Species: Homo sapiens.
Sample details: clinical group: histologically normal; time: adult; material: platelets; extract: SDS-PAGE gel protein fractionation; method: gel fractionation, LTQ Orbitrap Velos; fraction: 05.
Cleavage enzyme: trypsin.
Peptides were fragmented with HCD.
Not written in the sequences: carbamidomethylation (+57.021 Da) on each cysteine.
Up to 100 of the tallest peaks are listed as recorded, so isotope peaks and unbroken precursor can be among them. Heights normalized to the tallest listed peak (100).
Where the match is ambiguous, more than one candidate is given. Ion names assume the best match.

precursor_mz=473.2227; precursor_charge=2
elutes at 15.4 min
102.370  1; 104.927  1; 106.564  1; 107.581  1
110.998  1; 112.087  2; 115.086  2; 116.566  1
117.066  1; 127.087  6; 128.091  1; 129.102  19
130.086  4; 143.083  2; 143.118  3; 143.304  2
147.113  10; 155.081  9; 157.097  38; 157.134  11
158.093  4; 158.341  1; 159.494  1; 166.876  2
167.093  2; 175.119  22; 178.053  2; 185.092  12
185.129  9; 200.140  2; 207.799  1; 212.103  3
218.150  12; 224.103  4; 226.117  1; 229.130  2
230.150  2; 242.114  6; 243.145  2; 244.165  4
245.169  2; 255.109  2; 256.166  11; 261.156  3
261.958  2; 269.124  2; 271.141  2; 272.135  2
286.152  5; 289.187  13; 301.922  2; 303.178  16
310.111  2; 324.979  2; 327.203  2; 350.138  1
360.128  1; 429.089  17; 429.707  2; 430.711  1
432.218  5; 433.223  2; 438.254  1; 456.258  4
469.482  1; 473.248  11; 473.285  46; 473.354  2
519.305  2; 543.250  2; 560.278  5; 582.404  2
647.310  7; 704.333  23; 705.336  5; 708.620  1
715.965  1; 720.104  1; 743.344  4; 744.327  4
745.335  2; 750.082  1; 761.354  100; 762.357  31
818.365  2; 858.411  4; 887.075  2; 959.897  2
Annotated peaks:
ion	m/z
y1	175.119
y2	303.178
y3	432.218
y4	560.278
y5	647.310
y6	704.333
y7	761.354
y8	858.411
y8++	429.707
b2	185.092
b3	242.114
y1-NH3	158.093
y2-NH3	286.152
y4-NH3	543.250
y7-H2O	743.344
y7-NH3	744.327
b3-H2O	224.103
a2	157.097
int PG-CO	127.087
int PG	155.081
int PGG	212.103
immonium R-NH3	112.087
int PG-CO 13C	128.091
y3 13C	433.223
y6 13C	705.336
y7-NH3 13C	745.335
y7 13C	762.357
Suggested sequence: SPGGSQEQR
Probability correct: 0.99
Other contenders: none found
Modifications: none; Calculated mass: 944.4312 Da; Error: -0.3 ppm; Intensity explained: 56%; Backbone bonds with an ion: 8 of 8; Source protein: Platelet-derived growth factor subunit B (PDGFB, P01127); Protein positions: 192-200